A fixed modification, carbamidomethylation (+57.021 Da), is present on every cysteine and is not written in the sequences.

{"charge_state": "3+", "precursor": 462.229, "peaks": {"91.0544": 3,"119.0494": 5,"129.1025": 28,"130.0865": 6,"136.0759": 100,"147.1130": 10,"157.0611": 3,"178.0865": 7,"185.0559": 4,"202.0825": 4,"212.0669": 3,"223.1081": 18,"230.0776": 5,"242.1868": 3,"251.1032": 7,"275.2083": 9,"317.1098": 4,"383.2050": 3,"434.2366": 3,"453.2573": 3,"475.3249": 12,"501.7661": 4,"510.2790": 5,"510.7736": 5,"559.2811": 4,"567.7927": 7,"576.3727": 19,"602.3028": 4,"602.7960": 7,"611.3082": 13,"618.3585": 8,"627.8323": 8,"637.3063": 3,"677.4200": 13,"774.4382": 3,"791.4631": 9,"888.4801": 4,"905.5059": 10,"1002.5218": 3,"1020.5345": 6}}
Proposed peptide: YSNN(deam)NNTTSLKK - favoured, 65%; or YSN(deam)NNNTTSLKK - outside chance, 30%
The doubt is over which residue is modified.
What each peak is, taking the likeliest candidate: y1+ 147.11 | y2+ 275.21 | y4+ 475.32 | y5+ 576.37 | y6+ 677.42 | y7+ 791.46 | y8+ 905.51 | y8++ 453.26 | y9+ 1020.53 | y9++ 510.77 | y10++ 567.79 | y11++ 611.31 | b2+ 251.10 | y1-H2O+ 129.10 | y1-NH3+ 130.09 | y7-NH3+ 774.44 | y8-NH3+ 888.48 | y9-H2O+ 1002.52 | y9-H2O++ 501.77 | y10-NH3++ 559.28 | y11-H2O++ 602.30 | y11-NH3++ 602.80 | a2+ 223.11 | int SN 202.08 | int NN(deam) 230.08 | int LK 242.19 | int SNN(deam) 317.11 | immonium Y 136.08

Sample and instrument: Biological source: Borreliella burgdorferi. Sample details: run type: fraction series; strain: B31-5A4; extract: total proteome, high pH reversed-phase fractionation; fraction: fraction 10.